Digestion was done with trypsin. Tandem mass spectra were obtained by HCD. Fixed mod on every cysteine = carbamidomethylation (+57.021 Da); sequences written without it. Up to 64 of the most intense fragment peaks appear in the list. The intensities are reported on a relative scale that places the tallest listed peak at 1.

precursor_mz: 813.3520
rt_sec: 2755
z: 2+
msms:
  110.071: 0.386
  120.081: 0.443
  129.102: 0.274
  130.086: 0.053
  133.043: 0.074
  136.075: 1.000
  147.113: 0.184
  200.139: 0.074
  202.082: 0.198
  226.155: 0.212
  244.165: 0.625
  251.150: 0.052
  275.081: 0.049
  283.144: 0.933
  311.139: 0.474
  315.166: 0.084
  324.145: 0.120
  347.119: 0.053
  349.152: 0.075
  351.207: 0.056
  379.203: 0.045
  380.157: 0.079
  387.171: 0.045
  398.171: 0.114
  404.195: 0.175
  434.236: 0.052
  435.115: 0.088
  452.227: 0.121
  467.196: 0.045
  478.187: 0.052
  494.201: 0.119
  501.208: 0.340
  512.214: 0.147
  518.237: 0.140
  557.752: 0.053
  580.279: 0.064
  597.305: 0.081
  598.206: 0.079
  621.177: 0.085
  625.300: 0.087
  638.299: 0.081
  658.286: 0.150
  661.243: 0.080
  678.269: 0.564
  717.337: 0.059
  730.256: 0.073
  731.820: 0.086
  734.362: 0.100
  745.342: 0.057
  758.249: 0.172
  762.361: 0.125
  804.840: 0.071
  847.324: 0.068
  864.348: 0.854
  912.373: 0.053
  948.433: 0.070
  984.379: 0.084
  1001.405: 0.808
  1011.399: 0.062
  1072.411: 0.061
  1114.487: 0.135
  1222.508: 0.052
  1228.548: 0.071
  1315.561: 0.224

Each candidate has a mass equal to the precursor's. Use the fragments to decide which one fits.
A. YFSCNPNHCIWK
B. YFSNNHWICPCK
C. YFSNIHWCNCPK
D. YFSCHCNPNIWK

YFSNIHWCNCPK, labeled C. Tally of matched b and y ions: 7 for A, 12 for B, 20 for C and 7 for D.

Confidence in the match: 0.99
Peak assignments:
| m/z | ion |
|---|---|
| 147.113 | y1 |
| 244.165 | y2 |
| 404.195 | y3 |
| 518.237 | y4 |
| 678.269 | y5 |
| 864.348 | y6 |
| 1001.405 | y7 |
| 501.208 | y7++ |
| 1114.487 | y8 |
| 557.752 | y8++ |
| 1315.561 | y10 |
| 658.286 | y10++ |
| 731.820 | y11++ |
| 311.139 | b2 |
| 398.171 | b3 |
| 512.214 | b4 |
| 625.300 | b5 |
| 762.361 | b6 |
| 948.433 | b7 |
| 1222.508 | b9 |
| 129.102 | y1-H2O |
| 130.086 | y1-NH3 |
| 226.155 | y2-H2O |
| 387.171 | y3-NH3 |
| 661.243 | y5-NH3 |
| 847.324 | y6-NH3 |
| 984.379 | y7-NH3 |
| 380.157 | b3-H2O |
| 494.201 | b4-H2O |
| 283.144 | a2 |
| 597.305 | a5 |
| 734.362 | a6 |
| 804.840 | p-NH3++ |
| 202.082 | int. SN |
| 251.150 | int. IH |
| 275.081 | int. CN |
| 315.166 | int. SNI |
| 324.145 | int. HW |
| 347.119 | int. WC |
| 349.152 | int. FSN |
| 452.227 | int. SNIH |
| 110.071 | imm(H) |
| 120.081 | imm(F) |
| 133.043 | imm(C(cam)) |
| 136.075 | imm(Y) |